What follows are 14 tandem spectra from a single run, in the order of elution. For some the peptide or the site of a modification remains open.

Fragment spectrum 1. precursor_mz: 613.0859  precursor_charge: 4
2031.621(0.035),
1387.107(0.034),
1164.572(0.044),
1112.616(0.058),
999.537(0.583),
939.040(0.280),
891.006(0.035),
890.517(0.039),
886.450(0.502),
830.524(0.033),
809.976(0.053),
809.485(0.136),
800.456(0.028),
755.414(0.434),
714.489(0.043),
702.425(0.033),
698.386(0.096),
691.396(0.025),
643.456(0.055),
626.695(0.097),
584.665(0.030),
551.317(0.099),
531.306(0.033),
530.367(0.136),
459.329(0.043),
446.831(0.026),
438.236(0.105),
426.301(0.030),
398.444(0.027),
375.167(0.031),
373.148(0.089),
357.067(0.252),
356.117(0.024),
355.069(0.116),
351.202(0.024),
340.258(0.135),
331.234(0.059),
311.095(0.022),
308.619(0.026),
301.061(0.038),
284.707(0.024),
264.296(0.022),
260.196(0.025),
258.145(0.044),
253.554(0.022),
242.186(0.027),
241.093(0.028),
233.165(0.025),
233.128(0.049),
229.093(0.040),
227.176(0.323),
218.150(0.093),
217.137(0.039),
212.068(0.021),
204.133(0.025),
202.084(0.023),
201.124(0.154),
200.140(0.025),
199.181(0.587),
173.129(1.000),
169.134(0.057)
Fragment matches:
| m/z | ion |
|---|---|
| 204.13 | y2 |
| 340.26 | int LLL |
| 351.20 | y3 |
| 438.24 | y4 |
| 551.32 | y5 |
| 698.39 | y6 |
| 755.41 | y7 |
| 886.45 | y8 |
| 999.54 | y9 |
| 1112.62 | y10 |
Best hit: SREIFSPFEKLLLMGFLSFGK selected as M+3 [90%]
Observed mass: 2448.314 Da (M+3 peak) | Order not shown by the fragments: S1-L11, G20-K21

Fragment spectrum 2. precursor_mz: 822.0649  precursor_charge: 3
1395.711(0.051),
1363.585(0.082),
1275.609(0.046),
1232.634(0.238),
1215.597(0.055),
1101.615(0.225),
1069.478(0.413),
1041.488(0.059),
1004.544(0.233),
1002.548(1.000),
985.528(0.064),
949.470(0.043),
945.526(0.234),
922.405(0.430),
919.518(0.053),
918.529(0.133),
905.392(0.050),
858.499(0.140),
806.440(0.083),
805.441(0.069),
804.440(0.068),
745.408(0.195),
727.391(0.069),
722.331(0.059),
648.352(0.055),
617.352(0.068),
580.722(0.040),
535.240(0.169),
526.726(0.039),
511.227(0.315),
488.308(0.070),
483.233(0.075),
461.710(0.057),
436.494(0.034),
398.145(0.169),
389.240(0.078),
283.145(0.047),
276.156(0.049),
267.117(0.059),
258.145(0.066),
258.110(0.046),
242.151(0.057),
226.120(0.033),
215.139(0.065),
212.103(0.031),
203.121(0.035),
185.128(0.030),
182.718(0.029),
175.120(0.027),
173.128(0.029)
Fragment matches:
| m/z | ion |
|---|---|
| 242.15 | int IQ |
| 258.11 | int QE |
| 258.15 | y2-H2O |
| 276.16 | y2 |
| 389.24 | y3 |
| 398.15 | b3 |
| 461.71 | b8²⁺ |
| 483.23 | a4 |
| 488.31 | y4 |
| 511.23 | b4 |
| 526.73 | b9-NH3²⁺ |
| 535.24 | b9²⁺ |
| 617.35 | y5 |
| 727.39 | y6-H2O |
| 745.41 | y6 |
| 858.50 | y7 |
| 905.39 | b8-NH3 |
| 922.41 | b8 |
| 945.53 | y8 |
| 985.53 | y9-NH3 |
| 1002.55 | y9 |
| 1069.48 | b9 |
| 1101.62 | y10 |
| 1363.59 | b11 |
| 1395.71 | y12 |
Best hit: YD[Dehydrated]HIPENAFYMVGSIQEVLEK [85%]
Error: -2.1 ppm | Protein: ATP synthase subunit beta (atpD, P55988) | Taxon: Helicobacter pylori | Observed mass: 2463.173 Da | Order not shown by the fragments: Y1-H3, P5-A8, Y10-M11, E20-K21

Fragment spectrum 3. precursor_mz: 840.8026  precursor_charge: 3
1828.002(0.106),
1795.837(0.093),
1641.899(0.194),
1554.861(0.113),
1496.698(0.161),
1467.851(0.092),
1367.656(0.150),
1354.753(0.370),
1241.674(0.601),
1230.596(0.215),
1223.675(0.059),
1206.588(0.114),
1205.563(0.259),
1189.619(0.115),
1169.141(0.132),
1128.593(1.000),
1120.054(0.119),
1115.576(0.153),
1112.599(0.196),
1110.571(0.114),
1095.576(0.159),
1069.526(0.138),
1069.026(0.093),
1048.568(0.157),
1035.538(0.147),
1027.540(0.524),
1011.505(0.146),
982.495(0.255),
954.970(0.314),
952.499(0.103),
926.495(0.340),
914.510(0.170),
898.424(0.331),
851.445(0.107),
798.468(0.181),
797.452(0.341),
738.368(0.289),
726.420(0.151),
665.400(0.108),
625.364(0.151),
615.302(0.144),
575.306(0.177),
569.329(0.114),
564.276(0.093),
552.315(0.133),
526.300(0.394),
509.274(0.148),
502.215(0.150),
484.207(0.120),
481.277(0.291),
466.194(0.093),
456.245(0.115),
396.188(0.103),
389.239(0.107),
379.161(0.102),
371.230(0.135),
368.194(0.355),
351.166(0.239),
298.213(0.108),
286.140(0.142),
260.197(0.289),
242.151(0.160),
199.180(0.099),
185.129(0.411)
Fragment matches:
| m/z | ion |
|---|---|
| 185.13 | b2 |
| 242.15 | int LQ |
| 260.20 | y2 |
| 298.21 | b3 |
| 371.23 | y3-H2O |
| 389.24 | y3 |
| 396.19 | int QN[Ammonia-loss]AV |
| 509.27 | y4-NH3 |
| 526.30 | y4 |
| 625.36 | y5 |
| 726.42 | y6 |
| 797.45 | y7 |
| 914.51 | y17²⁺ |
| 926.50 | y8 |
| 1027.54 | y9 |
| 1035.54 | b11-H2O |
| 1110.57 | y10-H2O |
| 1128.59 | y10 |
| 1223.68 | y11-H2O |
| 1241.67 | y11 |
| 1354.75 | y12 |
| 1467.85 | y13 |
| 1554.86 | y14 |
| 1641.90 | y15 |
| 1828.00 | y17 |
Best hit: IALQN[Ammonia-loss]AVSVSSLLLTTEATVHEIK [50%] / IALQ[Ammonia-loss]NAVSVSSLLLTTEATVHEIK [25%]
Observed mass: 2519.386 Da

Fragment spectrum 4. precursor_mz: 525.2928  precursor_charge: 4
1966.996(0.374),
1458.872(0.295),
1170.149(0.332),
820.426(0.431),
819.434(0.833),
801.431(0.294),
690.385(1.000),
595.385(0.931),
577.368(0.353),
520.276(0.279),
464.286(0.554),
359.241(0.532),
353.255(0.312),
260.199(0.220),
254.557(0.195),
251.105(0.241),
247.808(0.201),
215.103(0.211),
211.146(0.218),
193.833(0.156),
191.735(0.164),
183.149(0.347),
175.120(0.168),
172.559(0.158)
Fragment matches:
| m/z | ion |
|---|---|
| 183.15 | a2 |
| 211.15 | b2 |
| 260.20 | y2 |
| 464.29 | b5-H2O |
| 520.28 | y4 |
| 577.37 | b6-H2O |
| 595.39 | b6 |
| 690.39 | y6 |
| 801.43 | y7-H2O |
| 819.43 | y7 |
Best hit: PLGITLLEASNGLEGLEMLK [90%]
Error: +1.4 ppm | Observed mass: 2097.142 Da | Order not shown by the fragments: P1-L2, G3-L6, L7-L13, G15-L16, E17-M18, L19-K20

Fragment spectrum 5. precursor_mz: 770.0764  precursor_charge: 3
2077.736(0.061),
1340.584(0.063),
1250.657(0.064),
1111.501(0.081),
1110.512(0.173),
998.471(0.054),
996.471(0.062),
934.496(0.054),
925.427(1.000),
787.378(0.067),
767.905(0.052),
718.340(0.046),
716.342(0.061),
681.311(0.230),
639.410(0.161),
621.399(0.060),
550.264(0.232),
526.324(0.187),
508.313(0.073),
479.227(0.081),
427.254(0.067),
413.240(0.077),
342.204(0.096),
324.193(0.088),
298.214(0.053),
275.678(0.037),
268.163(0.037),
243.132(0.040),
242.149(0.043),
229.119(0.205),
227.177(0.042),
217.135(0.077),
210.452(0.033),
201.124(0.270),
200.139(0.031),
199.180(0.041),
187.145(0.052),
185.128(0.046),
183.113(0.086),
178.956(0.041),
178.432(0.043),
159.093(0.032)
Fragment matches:
| m/z | ion |
|---|---|
| 200.14 | y2-H2O |
| 201.12 | a2 |
| 229.12 | b2 |
| 298.21 | int ILA |
| 324.19 | b3-H2O |
| 342.20 | b3 |
| 427.25 | int ALLE |
| 479.23 | y4 |
| 508.31 | b5-H2O |
| 526.32 | b5 |
| 550.26 | y5 |
| 621.40 | b6-H2O |
| 639.41 | b6 |
Best hit: EVILALLEATKNAPFM[Oxidation]ATC[Carbamidomethyl]AK selected as M+1 [80%] / EVILALLEATKNAP[Oxidation]FMATC[Carbamidomethyl]AK selected as M+1 [5%]
Protein: 3-deoxy-manno-octulosonate cytidylyltransferase (kdsB, O25016) | Taxon: Helicobacter pylori | Observed mass: 2307.207 Da (M+1 peak)

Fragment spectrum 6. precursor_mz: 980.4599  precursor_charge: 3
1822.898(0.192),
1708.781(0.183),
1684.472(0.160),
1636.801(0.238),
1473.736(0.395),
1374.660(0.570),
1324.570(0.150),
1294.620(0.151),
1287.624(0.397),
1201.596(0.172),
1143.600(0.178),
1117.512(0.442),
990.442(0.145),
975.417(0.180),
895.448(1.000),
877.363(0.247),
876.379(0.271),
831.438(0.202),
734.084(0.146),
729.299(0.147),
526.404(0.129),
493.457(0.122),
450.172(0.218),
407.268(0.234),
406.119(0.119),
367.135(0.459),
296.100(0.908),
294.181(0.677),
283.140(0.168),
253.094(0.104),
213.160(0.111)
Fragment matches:
| m/z | ion |
|---|---|
| 213.16 | int VL |
| 294.18 | y2 |
| 296.10 | b2 |
| 367.14 | b3 |
| 407.27 | y3 |
| 450.17 | b4-H2O |
| 729.30 | b6 |
| 876.38 | b7 |
| 1117.51 | b9 |
| 1287.62 | y10 |
| 1374.66 | y11 |
| 1473.74 | y12 |
| 1636.80 | y13 |
| 1822.90 | y14 |
Best hit: [Carbamyl]-DHATFNFLQWYVSEQHEEEVLFK [85%]
Error: +0.6 ppm | Protein: Bacterial non-heme ferritin (ftnA, P52093) | Taxon: Helicobacter pylori | Observed mass: 2938.358 Da | Order not shown by the fragments: D1-H2, T4-N6, L8-Q9, E14-V20, F22-K23

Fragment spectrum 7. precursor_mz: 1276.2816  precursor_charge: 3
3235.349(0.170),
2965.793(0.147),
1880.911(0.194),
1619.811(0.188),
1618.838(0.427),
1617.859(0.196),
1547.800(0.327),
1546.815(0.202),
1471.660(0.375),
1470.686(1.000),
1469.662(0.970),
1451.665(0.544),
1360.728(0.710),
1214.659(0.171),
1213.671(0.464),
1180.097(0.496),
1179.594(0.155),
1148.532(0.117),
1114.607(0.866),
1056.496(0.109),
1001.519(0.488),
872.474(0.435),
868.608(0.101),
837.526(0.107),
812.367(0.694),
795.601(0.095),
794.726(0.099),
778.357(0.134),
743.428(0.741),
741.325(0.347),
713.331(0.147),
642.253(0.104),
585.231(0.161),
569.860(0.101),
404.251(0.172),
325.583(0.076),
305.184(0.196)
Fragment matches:
| m/z | ion |
|---|---|
| 305.18 | y3 |
| 404.25 | y4 |
| 585.23 | int PPC[Carbamidomethyl]TE |
| 642.25 | int PPC[Carbamidomethyl]TEG |
| 743.43 | y7 |
| 778.36 | b6 |
| 872.47 | y8 |
| 1001.52 | y9 |
| 1114.61 | y10 |
| 1179.59 | y21²⁺ |
| 1213.67 | y11 |
| 1360.73 | y12 |
| 1451.67 | b13-H2O |
| 1469.66 | b13 |
| 1546.82 | y13 |
| 1617.86 | y14 |
Best hit: SINYYHFN[Deamidated]GSLTAPPC[Carbamidomethyl]TEGVAWFVIEEPLEVSAK [90%]
Error: -0.2 ppm | Observed mass: 3825.823 Da | Order not shown by the fragments: S1-H6, F7-A13, P14-V20, P28-E30, S32-K34

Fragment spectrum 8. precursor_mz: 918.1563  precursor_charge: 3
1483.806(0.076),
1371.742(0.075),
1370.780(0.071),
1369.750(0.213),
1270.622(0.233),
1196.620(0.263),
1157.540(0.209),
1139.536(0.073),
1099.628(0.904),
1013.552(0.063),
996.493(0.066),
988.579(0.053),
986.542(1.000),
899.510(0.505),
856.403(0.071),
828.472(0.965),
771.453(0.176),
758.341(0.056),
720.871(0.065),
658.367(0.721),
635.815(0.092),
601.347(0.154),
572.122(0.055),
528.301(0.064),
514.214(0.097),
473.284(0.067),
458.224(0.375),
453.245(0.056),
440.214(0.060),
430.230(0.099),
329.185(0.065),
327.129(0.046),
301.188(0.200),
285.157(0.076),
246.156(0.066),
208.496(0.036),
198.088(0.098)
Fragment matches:
| m/z | ion |
|---|---|
| 246.16 | y2 |
| 285.16 | int LGN |
| 473.28 | y4 |
| 514.21 | int PSDVD |
| 601.35 | y5 |
| 658.37 | y6 |
| 771.45 | y7 |
| 828.47 | y8 |
| 899.51 | y9 |
Best hit: ASSLEPSDVDSVILGNVLGAGLGQNIAR [90%]
Error: +2.5 ppm | Protein: Acetyl CoA acetyltransferase (BCM300_00725, A0A238GUZ9) | Taxon: Helicobacter pylori | Observed mass: 2751.447 Da | Order not shown by the fragments: A1-G19, N25-I26, A27-R28

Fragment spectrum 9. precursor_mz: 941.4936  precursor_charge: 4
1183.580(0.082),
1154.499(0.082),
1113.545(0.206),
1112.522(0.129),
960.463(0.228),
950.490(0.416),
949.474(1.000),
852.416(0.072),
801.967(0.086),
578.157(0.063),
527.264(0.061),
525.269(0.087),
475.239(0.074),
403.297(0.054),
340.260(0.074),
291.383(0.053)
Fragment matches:
| m/z | ion |
|---|---|
| 340.26 | b3 |
| 475.24 | y10²⁺ |
| 525.27 | y5 |
| 852.42 | y9 |
| 949.47 | y10 |
| 950.49 | y28³⁺ |
| 1112.52 | y11 |
Best hit: LILPSM[Oxidation]IEHNQGTIINLGSIAGTYPYPGGNVYGASK selected as M+1 [50%]
Observed mass: 3761.945 Da (M+1 peak)

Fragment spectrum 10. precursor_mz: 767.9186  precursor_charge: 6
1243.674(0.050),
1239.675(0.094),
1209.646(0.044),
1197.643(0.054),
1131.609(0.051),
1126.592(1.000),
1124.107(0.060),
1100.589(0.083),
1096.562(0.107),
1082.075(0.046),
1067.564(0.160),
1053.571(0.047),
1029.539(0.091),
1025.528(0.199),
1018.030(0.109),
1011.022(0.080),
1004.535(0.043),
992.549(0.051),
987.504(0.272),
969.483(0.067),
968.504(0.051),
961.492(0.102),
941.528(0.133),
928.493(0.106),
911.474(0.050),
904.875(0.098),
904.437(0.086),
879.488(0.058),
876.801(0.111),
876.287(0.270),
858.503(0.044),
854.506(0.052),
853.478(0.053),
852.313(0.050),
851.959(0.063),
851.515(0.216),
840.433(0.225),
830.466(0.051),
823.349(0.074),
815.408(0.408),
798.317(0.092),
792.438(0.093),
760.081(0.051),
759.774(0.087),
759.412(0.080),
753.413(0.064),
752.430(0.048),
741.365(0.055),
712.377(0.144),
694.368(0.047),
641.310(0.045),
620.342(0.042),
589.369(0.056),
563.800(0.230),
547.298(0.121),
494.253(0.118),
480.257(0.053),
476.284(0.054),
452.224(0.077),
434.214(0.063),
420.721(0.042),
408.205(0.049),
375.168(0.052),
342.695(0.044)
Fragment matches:
| m/z | ion |
|---|---|
| 375.17 | int PNY |
| 408.21 | y6²⁺ |
| 420.72 | b7²⁺ |
| 434.21 | b4-H2O |
| 452.22 | b4 |
| 494.25 | b8²⁺ |
| 547.30 | b5-H2O |
| 563.80 | y9²⁺ |
| 620.34 | y10²⁺ |
| 694.37 | b6-H2O |
| 712.38 | b6 |
| 753.41 | y19³⁺ |
| 815.41 | y6 |
| 840.43 | b7 |
| 911.47 | y7-NH3 |
| 928.49 | y7 |
| 987.50 | b8 |
| 992.55 | y17²⁺ |
| 1029.54 | y8 |
| 1100.59 | b9 |
| 1126.59 | y9 |
| 1239.68 | y10 |
Best hit: VNHTIFQFLVNVGIRTNIFEHHGIEFGIKIPTLPNYFFK selected as M+2 [70%] / VNHTIFQFLVN[Deamidated]VGIRTNIFEHHGIEFGIKIPTLPNYFFK selected as M+1 [10%] / VNHTIFQFLVNVGIRTN[Deamidated]IFEHHGIEFGIKIPTLPNYFFK selected as M+1 [10%]
Observed mass: 4601.468 Da (M+2 peak)

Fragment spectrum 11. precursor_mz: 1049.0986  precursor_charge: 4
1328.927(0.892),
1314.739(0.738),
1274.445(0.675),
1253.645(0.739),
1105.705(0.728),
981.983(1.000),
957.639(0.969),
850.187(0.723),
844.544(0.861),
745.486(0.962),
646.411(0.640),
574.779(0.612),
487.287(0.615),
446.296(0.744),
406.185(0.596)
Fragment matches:
| m/z | ion |
|---|---|
| 446.30 | y4 |
| 487.29 | int LPYI |
| 646.41 | y6 |
| 745.49 | y7 |
| 844.54 | y8 |
| 957.64 | y9 |
| 981.98 | b17-NH3²⁺ |
Best hit: VDSEIFLNHTNFFNSLTLPYILLGLLLFIVVISSLVK selected as M+1 [40%] / VDSEIFLNHTNFFN[Deamidated]SLTLPYILLGLLLFIVVISSLVK [5%] / VDSEIFLN[Deamidated]HTNFFNSLTLPYILLGLLLFIVVISSLVK [5%] / VDSEIFLNHTN[Deamidated]FFNSLTLPYILLGLLLFIVVISSLVK [5%]
Observed mass: 4192.365 Da (M+1 peak)

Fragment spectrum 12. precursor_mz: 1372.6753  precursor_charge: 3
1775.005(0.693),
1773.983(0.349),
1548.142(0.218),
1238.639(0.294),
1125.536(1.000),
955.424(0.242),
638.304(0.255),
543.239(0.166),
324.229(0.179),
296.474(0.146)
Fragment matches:
| m/z | ion |
|---|---|
| 324.23 | int PIL |
| 638.30 | y5 |
| 955.42 | y7 |
| 1125.54 | y9 |
| 1773.98 | y15 |
Best hit: INYSGFSESNFFTDMLGWLMPILVILGLWMFMANR selected as M+2 [25%] / IN[Deamidated]YSGFSESNFFTDMLGWLMPILVILGLWMFMANR selected as M+1 [15%] / INYSGFSESN[Deamidated]FFTDMLGWLMPILVILGLWMFMANR selected as M+1 [15%]
Observed mass: 4115.004 Da (M+2 peak)

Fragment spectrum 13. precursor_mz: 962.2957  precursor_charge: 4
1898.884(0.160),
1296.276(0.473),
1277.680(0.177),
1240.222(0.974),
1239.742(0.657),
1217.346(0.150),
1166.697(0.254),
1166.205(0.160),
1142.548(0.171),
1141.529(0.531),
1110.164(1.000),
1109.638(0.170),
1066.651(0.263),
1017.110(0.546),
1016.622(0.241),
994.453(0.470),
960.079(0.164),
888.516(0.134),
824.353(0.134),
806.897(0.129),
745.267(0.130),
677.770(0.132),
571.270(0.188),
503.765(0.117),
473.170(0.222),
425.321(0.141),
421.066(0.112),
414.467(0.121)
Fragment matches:
| m/z | ion |
|---|---|
| 473.17 | b4-H2O |
| 824.35 | b7 |
| 960.08 | y16²⁺ |
| 994.45 | b9 |
| 1016.62 | y17²⁺ |
| 1109.64 | y19²⁺ |
| 1141.53 | b10 |
| 1166.21 | y20²⁺ |
| 1166.70 | y20²⁺ isotope |
| 1239.74 | y21²⁺ |
| 1296.28 | y22²⁺ |
Best hit: EM[Oxidation]VDYGIIGFLIFLSVIVIAIAIERLWFFATLR selected as M+1 [90%]
Protein: Putative biopolymer transport protein ExbB-like 2 (HP_1445, O25986) | Taxon: Helicobacter pylori | Observed mass: 3845.154 Da (M+1 peak) | Order not shown by the fragments: E1-I7, I8-G9, S15-V16, V18-R33

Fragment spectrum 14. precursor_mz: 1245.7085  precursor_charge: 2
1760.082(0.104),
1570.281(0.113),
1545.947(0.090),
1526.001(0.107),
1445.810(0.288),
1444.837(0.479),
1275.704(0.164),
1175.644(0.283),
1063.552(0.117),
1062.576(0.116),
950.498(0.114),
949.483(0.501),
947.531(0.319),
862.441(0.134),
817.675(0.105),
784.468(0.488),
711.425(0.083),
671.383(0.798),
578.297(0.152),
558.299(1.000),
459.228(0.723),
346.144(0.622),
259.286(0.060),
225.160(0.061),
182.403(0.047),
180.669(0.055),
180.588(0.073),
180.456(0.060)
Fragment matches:
| m/z | ion |
|---|---|
| 346.14 | b3 |
| 459.23 | b4 |
| 558.30 | b5 |
| 578.30 | y5 |
| 671.38 | b6 |
| 784.47 | b7 |
| 862.44 | y8 |
| 947.53 | b8 |
| 949.48 | y9 |
| 1062.58 | y10 |
| 1175.64 | y11 |
| 1444.84 | y14 |
Best hit: [Formyl]-M[Oxidation]LGLVLLYVGIVLISNGIC[Carbamidomethyl]GLTK [90%]
Error: +0.9 ppm | Protein: Acid-activated urea channel (ureI, Q09068) | Taxon: Helicobacter pylori | Observed mass: 2489.402 Da | Order not shown by the fragments: M1-G3, G10-V12, N16-I18, C19-K23

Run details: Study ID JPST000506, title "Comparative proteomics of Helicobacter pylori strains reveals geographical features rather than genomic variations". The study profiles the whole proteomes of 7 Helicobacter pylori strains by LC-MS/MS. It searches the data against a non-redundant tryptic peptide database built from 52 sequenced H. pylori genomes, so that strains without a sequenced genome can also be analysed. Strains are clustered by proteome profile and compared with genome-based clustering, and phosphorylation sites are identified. Recorded for this sample: organism: Helicobacter pylori. Protein cleavage by trypsin.